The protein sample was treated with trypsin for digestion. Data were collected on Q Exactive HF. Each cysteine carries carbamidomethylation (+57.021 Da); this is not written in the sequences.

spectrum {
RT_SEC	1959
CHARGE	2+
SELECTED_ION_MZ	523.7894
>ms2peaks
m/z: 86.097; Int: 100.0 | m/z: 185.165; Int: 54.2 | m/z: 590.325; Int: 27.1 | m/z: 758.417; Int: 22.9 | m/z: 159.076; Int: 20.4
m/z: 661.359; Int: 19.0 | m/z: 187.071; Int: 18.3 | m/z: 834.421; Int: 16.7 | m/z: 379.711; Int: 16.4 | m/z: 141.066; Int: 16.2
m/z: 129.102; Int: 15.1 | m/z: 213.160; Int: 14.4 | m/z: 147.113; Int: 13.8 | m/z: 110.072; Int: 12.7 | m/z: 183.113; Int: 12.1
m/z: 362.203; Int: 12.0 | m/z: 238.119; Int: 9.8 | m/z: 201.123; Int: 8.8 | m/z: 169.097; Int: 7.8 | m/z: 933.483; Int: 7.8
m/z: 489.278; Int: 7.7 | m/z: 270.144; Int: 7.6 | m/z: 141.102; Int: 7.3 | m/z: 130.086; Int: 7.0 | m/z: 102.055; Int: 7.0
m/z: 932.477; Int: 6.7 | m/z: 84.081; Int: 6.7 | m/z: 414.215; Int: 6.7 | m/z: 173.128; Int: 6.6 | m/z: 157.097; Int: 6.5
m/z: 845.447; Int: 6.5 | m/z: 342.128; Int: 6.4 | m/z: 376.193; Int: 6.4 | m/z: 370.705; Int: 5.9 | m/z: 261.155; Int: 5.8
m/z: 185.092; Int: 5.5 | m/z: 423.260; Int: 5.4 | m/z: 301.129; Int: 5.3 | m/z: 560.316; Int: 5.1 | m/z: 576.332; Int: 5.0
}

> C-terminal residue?
Lysine, i.e. K.

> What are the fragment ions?
147.11 = y1 | 261.16 = y2 | 362.20 = y3 | 576.33 = y5 | 834.42 = y7 | 933.48 = y8 | 213.16 = b2 | 129.10 = y1-18 | 130.09 = y1-17 | 185.17 = a2 | 84.08 = immonium K-17 | 86.10 = immonium L/I | 102.06 = immonium E

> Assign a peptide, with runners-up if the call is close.
IVEETLTNK
Estimated probability: 0.99
Probably co-isolated: LSSPATLNSR, 2+, precursor 523.29. Ions: 201.12 = b2 | 376.19 = y3 | 489.28 = y4 | 590.33 = y5 | 661.36 = y6 | 758.42 = y7 | 845.45 = y8 | 932.48 = y9